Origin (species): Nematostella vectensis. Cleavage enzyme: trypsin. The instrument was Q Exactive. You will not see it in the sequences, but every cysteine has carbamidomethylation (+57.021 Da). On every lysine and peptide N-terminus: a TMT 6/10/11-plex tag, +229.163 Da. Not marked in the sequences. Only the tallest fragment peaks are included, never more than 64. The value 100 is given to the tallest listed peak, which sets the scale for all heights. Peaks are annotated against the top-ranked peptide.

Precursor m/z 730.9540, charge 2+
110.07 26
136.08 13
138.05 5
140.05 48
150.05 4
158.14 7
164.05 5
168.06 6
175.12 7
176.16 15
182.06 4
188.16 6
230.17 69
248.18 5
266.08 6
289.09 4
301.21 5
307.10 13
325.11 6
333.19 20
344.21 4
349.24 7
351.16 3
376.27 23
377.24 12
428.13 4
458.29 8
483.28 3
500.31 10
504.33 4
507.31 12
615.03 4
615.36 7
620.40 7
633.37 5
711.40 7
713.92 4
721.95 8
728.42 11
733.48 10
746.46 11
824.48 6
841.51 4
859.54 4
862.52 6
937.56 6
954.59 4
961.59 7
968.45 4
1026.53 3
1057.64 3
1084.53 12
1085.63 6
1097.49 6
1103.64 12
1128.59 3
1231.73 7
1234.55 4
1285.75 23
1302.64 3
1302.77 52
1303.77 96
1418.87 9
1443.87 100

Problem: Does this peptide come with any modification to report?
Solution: No.

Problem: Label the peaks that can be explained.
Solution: 376.27 (y1 +K); 507.31 (y2 +M); 620.40 (y3 +I); 733.48 (y4 +I); 862.52 (y5 +E); 961.59 (y6 +V); 344.21 (b1 +N); 500.31 (b2 +R); 728.42 (b4 +VE); 841.51 (b5 +I); 954.59 (b6 +I); 1085.63 (b7 +M); 483.28 (b2-17); 711.40 (b4-17); 824.48 (b5-17); 937.56 (b6-17); 1057.64 (a7); 721.95 (prec-18^2); 230.17 (whole tag)

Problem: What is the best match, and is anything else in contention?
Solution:
- NRVEIIMK, probability 99%

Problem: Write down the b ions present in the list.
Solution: b1, b2, b4, b5, b6 and b7.